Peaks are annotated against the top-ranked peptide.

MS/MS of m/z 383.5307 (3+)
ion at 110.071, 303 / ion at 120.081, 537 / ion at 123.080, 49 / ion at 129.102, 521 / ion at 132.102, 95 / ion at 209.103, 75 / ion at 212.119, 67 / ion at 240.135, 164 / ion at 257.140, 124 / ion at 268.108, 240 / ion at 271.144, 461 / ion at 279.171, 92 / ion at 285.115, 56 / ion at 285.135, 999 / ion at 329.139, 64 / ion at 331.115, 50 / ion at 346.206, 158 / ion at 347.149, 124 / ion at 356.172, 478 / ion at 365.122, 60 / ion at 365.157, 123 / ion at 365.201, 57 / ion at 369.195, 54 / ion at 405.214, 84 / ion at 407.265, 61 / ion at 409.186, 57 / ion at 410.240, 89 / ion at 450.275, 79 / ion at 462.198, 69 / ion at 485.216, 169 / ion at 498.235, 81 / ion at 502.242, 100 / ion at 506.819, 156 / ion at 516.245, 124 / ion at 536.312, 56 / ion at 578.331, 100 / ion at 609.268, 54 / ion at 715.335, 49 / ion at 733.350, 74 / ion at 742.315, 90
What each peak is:
y1 +L 132.10
y2 +F 279.17
y3 +K 407.27
y4 +E 536.31
b2 +FH 285.14
b3 +A 356.17
b4 +E 485.22
b6 +QE 742.32
a2 257.14
HA internal 209.10
EKF internal 405.21
H immonium 110.07
F immonium 120.08
Best candidate: FHAEQEKFL [0.99]
Monoisotopic mass: 1147.5662 Da; Explained intensity: 49%; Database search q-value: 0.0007; Observed mass: 1147.570 Da

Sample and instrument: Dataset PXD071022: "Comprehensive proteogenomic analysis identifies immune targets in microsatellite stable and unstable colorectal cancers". The sample originates from Homo sapiens. Sample conditions: material: primary tumor tissue (colon); clinical group: colorectal adenocarcinoma; extract: HLA class I peptides (W6/32 immunoprecipitation). The peptides under study were measured in the absence of a protease digestion step. Spectra from Orbitrap Ascend.